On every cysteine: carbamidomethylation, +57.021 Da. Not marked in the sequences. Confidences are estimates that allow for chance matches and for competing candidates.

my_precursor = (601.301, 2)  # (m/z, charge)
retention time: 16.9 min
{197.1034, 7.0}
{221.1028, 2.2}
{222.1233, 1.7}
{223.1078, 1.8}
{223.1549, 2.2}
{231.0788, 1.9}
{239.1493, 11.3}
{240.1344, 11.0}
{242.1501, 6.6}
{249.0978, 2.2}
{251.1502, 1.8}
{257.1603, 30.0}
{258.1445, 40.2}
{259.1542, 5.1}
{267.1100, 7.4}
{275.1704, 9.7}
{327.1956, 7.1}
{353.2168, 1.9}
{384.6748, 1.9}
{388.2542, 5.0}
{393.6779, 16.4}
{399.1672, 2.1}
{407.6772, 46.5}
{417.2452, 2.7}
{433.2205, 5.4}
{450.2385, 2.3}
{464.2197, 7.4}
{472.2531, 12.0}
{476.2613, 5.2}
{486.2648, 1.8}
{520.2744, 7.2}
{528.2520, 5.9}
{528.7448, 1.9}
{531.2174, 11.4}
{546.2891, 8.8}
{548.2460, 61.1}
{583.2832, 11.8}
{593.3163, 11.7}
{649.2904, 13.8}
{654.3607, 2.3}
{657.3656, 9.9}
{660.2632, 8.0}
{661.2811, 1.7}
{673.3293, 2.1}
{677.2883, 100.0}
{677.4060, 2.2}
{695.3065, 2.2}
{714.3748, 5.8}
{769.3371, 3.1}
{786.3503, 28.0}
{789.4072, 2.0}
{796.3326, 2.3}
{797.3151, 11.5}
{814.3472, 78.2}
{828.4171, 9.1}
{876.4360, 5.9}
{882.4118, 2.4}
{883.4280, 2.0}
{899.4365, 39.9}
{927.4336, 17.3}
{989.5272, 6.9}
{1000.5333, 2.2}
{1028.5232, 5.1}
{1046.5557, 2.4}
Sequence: RFEDEHIQK
Confidence in the match: high
PTMs: none
Formula: C52H80N16O17
Theoretical neutral mass: 1200.5887 Da
Bonds covered: 6 of 8
Fragment matches:
223.1549: internal HI-CO
242.1501: internal IQ
249.0978: internal EH-H2O
251.1502: internal HI
257.1603: y2-H2O
258.1445: y2-NH3
267.1100: internal EH
275.1704: y2
388.2542: y3
399.1672: b6-NH3²⁺
407.6772: b6²⁺
433.2205: b3
464.2197: b7²⁺
528.2520: b8²⁺
531.2174: b4-NH3
548.2460: b4
649.2904: a5
654.3607: y5
660.2632: b5-NH3
677.2883: b5
786.3503: a6
796.3326: b6-H2O
797.3151: b6-NH3
814.3472: b6
899.4365: a7
927.4336: b7
Likely co-fragmented peptide: GRLSKDEIER [z=2] - y3 417.2452, y4 546.2891, b6 657.3656, y6 789.4072, y7 876.4360, y8 989.5272

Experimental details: Sampled organism(s): Leishmania mexicana MHOM/GT/2001/U1103. Recorded for this sample: strain: MHOM/GT/2001/U1103 Cas9 T7; material: flagellar skeletons (axonemes) of promastigotes; genotype: parental (Cas9 T7); extract: detergent- and salt-insoluble flagellar skeleton fraction. The protein sample was treated with trypsin for digestion. MS/MS on Q Exactive, fragmentation by HCD.